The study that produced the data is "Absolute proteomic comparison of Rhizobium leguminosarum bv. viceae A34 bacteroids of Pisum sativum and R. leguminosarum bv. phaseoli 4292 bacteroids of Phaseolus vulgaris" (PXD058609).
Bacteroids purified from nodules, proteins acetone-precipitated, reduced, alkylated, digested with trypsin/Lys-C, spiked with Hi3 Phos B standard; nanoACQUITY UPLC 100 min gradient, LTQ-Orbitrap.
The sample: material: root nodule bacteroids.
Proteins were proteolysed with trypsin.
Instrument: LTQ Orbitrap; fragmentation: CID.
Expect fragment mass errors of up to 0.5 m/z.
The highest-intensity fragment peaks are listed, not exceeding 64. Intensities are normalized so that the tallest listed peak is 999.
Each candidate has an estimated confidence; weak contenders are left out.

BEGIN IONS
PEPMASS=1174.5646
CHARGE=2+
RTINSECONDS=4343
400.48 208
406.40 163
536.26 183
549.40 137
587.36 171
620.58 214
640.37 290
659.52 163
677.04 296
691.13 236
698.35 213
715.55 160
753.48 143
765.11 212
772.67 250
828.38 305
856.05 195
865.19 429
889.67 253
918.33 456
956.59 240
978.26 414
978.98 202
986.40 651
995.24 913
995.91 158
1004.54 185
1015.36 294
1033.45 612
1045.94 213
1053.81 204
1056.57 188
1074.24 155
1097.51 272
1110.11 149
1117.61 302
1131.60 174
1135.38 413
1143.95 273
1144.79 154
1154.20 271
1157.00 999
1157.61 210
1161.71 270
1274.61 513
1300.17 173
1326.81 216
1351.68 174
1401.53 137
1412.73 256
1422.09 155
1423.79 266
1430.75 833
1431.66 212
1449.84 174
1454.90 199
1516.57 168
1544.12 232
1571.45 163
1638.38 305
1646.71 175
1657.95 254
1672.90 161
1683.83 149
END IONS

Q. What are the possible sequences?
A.
1. (pyro)-QFTPGGSSSNQLKDLNAAMEAAK - 99%

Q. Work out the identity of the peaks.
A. 549.40 -> y5, 620.58 -> y6, 691.13 -> y7, 1033.45 -> y10, 1161.71 -> y11, 1274.61 -> y12, 1516.57 -> y14, 889.67 -> y17^2, 995.24 -> y20^2, 1430.75 -> b14, 1657.95 -> b16, 865.19 -> b17^2, 1672.90 -> y16-H2O, 640.37 -> b7-H2O, 1056.57 -> b11-H2O, 1412.73 -> b14-H2O, 918.33 -> y9 or y18^2, 1431.66 -> b14 M+1

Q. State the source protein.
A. NAD(P)-dependent oxidoreductase (HB770_19340, A0A7G6RKR9, Rhizobium leguminosarum), residues 234 to 256.